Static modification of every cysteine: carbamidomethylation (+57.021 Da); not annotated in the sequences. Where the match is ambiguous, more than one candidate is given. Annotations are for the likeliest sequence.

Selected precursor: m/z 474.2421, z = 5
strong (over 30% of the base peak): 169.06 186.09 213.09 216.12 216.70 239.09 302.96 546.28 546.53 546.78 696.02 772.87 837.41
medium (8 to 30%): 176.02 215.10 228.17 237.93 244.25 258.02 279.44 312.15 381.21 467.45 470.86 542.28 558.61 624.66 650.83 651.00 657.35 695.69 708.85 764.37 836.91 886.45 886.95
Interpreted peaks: 381.21 is y3 +FSK, 650.83 is y10++, 772.87 is y12++ +ED, 836.91 is y13++ +K, 886.45 is y14++ +V, 657.35 is y16+++ +VV, 695.69 is y17+++ +D, 186.09 is b2 +GQ, 886.95 is b15++, 624.66 is b16+++ +V, 764.37 is y12-NH3++, 169.06 is b2-NH3, 696.02 is y17+++ 13C, 837.41 is y13++ 13C
First choice: GQPDVVVKEDEEYKRVDFSK
Confidence: firm, 99%
Modifications: none
Chemical formula: C104H163N27O36
Theoretical neutral mass: 2366.1754 Da
Error: -0.5 ppm
Backbone bonds with an ion: 10 of 19
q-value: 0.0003
Protein: Acetyl-CoA acetyltransferase, mitochondrial (ACAT1, P24752)
Location: 244-263
Measured neutral mass: 2366.174 Da

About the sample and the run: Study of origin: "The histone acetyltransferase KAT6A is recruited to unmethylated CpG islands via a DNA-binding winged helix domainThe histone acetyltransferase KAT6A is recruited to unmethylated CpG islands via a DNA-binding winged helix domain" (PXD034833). The sample is from Homo sapiens. Affinity purification–mass spectrometry to identify interaction partners of the histone acetyltransferase KAT6A. FLAG-HA-tagged wild-type KAT6A, a winged helix WH1 KQ-AA DNA-binding mutant and a FLAG-HA-GFP control were stably expressed in HEK293 cells and immunoprecipitated, in biological triplicates. Sample details: strain: HEK293; material: cells; extract: FLAG immunoprecipitation. enzyme=trypsin. Spectra were recorded on Q Exactive HF using HCD fragmentation.